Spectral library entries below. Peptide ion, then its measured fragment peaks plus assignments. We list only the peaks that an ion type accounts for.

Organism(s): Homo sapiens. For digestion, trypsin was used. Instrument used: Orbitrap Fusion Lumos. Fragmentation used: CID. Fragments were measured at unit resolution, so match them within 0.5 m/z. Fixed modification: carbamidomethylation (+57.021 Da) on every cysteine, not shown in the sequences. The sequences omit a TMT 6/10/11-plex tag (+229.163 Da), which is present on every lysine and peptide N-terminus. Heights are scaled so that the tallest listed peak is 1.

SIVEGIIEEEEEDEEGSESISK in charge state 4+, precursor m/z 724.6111
> 376.32  0.29 "y1"
> 377.34  0.04 "y1 M+1"
> 463.25  1.00 "y2"
> 464.26  0.19 "y2 M+1"
> 501.25  0.04 "a3"
> 529.35  0.06 "b3"
> 576.50  0.04 "y3"
> 655.46  0.09 "y10^2"
> 658.39  0.07 "b4"
> 664.88  0.15 "b10^2"
> 715.37  0.05 "b5"
> 729.56  0.07 "b11^2"
> 784.48  0.14 "y12^2"
> 794.11  0.20 "b12^2"
> 828.57  0.35 "b6"
> 829.66  0.09 "b6 M+1"
> 848.91  0.14 "y13^2"
> 851.34  0.04 "b13^2"
> 913.59  0.12 "y14^2 or a7"
> 916.17  0.08 "b14^2"
> 941.55  0.19 "b7"
> 942.47  0.08 "b7 M+1"
> 978.01  0.15 "y15^2"
> 980.88  0.16 "b15^2"
> 1070.54  0.11 "b8"
> 1151.69  0.10 "b19-18^2"
> 1160.90  0.09 "b19^2"
> 1199.67  0.07 "b9"
> 1200.67  0.06 "b9 M+1"
Conf.: confident, 99%

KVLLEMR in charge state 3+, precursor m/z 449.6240
> 175.10  0.03 "y1"
> 294.28  0.03 "b1^2"
> 306.15  0.37 "y2"
> 343.74  0.03 "b2^2"
> 400.30  0.08 "b3^2"
> 456.95  0.10 "b4^2"
> 521.47  1.00 "b5^2"
> 548.28  0.02 "y4"
> 559.50  0.02 "a1"
> 586.82  0.06 "b6^2"
> 661.40  0.01 "y5"
> 760.45  0.01 "y6"
Conf.: confident, 99%

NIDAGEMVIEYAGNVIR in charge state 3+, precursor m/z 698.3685
> 288.23  0.11 "y2"
> 387.24  0.07 "y3"
> 501.25  0.08 "y4"
> 521.20  0.07 "b8-18^2"
> 530.35  0.45 "b8^2"
> 558.28  0.62 "y5"
> 559.25  0.21 "y5 M+1"
> 586.98  0.44 "b9^2"
> 629.39  0.29 "y6"
> 630.22  0.10 "y6 M+1"
> 651.62  0.64 "b10^2"
> 733.07  0.95 "b11^2"
> 768.65  0.68 "b12^2"
> 792.38  0.21 "y7"
> 793.38  0.06 "y7 M+1"
> 797.02  0.29 "b13^2"
> 903.68  1.00 "b15^2"
> 904.37  0.15 "y8-17"
> 905.28  0.06 "y8-17 M+1"
> 921.41  0.12 "y8"
> 960.41  0.70 "b7"
> 961.58  0.10 "b7 M+1"
> 1017.49  0.06 "y9-17"
> 1034.51  0.06 "y9"
> 1059.54  0.18 "b8"
> 1060.35  0.07 "b8 M+1"
> 1172.61  0.06 "b9"
Conf.: confident, 99%

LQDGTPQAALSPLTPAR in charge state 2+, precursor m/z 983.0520
> 471.42  0.08 "b2"
> 586.34  0.70 "b3"
> 587.30  0.27 "b3 M+1"
> 643.32  0.10 "b4"
> 644.48  0.05 "b4 M+1"
> 654.46  0.20 "y6"
> 655.34  0.09 "y6 M+1"
> 716.43  0.15 "a5"
> 741.39  0.16 "y7"
> 744.47  0.39 "b5"
> 745.39  0.25 "b5 M+1"
> 854.58  0.05 "y8"
> 925.60  0.09 "y9"
> 969.51  0.06 "b7"
> 996.59  0.05 "y10"
> 1040.47  0.07 "b8"
> 1111.53  0.05 "b9"
> 1221.66  0.33 "y12"
> 1224.59  0.17 "b10"
> 1225.62  0.11 "b10 M+1"
> 1294.62  0.07 "b11-17"
> 1311.66  0.11 "b11"
> 1362.76  0.07 "y14-17"
> 1379.74  0.36 "y14"
> 1380.76  1.00 "a12"
Conf.: confident, 99%